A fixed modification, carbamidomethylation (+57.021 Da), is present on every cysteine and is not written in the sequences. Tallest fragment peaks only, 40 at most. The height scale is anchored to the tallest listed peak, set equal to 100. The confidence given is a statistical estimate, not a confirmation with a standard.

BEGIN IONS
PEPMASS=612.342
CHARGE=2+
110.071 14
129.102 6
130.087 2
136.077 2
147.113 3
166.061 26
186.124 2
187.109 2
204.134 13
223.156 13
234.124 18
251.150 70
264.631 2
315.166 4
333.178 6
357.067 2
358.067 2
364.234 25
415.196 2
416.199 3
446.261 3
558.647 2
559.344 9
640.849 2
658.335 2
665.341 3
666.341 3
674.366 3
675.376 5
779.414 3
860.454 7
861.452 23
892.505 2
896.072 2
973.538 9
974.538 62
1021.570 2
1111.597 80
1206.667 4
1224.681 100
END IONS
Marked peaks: 110.071 Imm-H; 129.102 y1-H2O; 130.087 y1-NH3; 147.113 y1; 186.124 y2-H2O; 187.109 y2-NH3; 204.134 y2; 223.156 a2; 251.150 b2; 315.166 y3-H2O; 333.178 y3; 364.234 b3; 415.196 internal LWD; 446.261 y4; 559.344 y5; 665.341 b5; 674.366 y6; 860.454 y7; 973.538 y8
What it could be:
  IHLWDLLEGK: 0.99
Modified residues: none | From protein: Caprin-1 (CAPRIN1, Q14444) | Observed mass: 1222.669 Da | Cleavage: one end was not made by the enzyme | Order not shown by the fragments: I1-H2

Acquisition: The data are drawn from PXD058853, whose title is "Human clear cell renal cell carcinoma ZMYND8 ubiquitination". The material is from Homo sapiens. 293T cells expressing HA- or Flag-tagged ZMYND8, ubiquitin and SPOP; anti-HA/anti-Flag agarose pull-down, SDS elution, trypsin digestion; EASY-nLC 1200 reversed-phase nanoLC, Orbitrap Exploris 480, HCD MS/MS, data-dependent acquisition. Sample details: strain: HEK293T; material: cell lysate immunoprecipitate; genotype: overexpression of tagged ZMYND8, ubiquitin and SPOP. Enzyme: trypsin. Charge deconvolution was applied to those fragments whose charge was readable.